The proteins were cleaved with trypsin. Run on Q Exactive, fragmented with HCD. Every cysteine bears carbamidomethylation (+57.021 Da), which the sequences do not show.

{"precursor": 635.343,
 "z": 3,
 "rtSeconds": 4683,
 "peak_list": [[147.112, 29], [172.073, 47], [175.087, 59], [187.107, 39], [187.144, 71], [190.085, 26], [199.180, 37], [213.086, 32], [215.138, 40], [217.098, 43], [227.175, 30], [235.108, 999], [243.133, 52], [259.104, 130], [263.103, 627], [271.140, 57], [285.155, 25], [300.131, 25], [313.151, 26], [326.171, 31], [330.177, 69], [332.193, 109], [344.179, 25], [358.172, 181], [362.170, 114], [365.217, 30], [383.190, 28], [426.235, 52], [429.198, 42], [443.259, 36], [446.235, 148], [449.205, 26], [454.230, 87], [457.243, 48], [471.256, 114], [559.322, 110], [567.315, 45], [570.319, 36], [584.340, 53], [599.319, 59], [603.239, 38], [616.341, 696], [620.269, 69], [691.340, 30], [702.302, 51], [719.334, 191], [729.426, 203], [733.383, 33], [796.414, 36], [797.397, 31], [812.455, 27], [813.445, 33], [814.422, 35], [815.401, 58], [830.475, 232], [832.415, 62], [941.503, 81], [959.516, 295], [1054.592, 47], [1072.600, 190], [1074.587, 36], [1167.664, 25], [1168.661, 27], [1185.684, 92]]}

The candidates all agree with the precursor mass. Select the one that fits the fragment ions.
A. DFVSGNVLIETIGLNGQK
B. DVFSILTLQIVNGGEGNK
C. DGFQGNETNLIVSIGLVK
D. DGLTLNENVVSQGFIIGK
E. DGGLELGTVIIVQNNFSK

The answer is A. Ion matches (b and y): 17 for A, 3 for B, 1 for C, 1 for D and 2 for E.

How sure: secure
Fragment assignments: y_1 = 147.112; int(GN) = 172.073; int(VS) = 187.107; int(TI-CO) = 187.144; int(LI-CO) = 199.180; int(TI) = 215.138; int(LI) = 227.175; a_2 = 235.108; int(IE) = 243.133; int(SGN) = 259.104; b_2 = 263.103; int(GNV) = 271.140; int(GLN) = 285.155; int(NGQ) = 300.131; int(IET-H2O) = 326.171; y_3 = 332.193; int(IET) = 344.179; int(VSGN) = 358.172; b_3 = 362.170; y_7(2+) = 365.217; y_4 = 446.235; b_4 = 449.205; y_9-H2O(2+) = 471.256; y_5 = 559.322; y_11-H2O(2+) = 584.340; y_6-NH3 = 599.319; b_6-NH3 = 603.239; y_6 = 616.341; b_6 = 620.269; a_7 = 691.340; b_7 = 719.334; y_7 = 729.426; y_8-NH3 = 813.445; b_8-NH3 = 815.401; y_8 = 830.475; b_8 = 832.415; y_9-H2O = 941.503; y_9 = 959.516; y_10-H2O = 1054.592; y_10 = 1072.600; y_11-H2O = 1167.664; y_11-NH3 = 1168.661; y_11 = 1185.684